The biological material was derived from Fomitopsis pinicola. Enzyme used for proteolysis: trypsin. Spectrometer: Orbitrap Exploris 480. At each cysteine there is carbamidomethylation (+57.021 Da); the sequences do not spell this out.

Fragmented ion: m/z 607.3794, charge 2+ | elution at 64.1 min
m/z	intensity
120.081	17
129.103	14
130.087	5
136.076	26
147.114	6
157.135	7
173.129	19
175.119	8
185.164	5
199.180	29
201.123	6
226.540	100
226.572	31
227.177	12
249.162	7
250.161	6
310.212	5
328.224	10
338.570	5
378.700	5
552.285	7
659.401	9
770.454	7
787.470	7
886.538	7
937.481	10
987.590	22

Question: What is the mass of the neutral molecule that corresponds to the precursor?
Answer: By the relation M = (m/z − 1.00728) × 2, M is 1212.744 Da.

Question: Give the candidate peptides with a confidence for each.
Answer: LITVQLANTLK
Probability: 0.99

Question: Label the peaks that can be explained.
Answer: {"199.180": "a2", "987.590": "y9", "129.103": "y1-H2O", "227.177": "b2", "328.224": "b3", "659.401": "y6", "770.454": "y7-NH3", "886.538": "y8", "787.470": "y7", "147.114": "y1", "310.212": "b3-H2O", "130.087": "y1-NH3"}

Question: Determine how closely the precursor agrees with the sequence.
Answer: Calculation gives m/z 607.3794, hence an error of +0.1 ppm.

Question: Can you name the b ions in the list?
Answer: b2 and b3.

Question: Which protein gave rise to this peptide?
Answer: ARM repeat-containing protein (DAEQUDRAFT_814028, A0A165MLP2, Daedalea quercina), residues 107 to 117 (other genes whose proteins hold it: 1).

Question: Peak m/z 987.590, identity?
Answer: Peak at m/z 987.590, assigned y9: the last 9 residues (TVQLANTLK), charge 1+.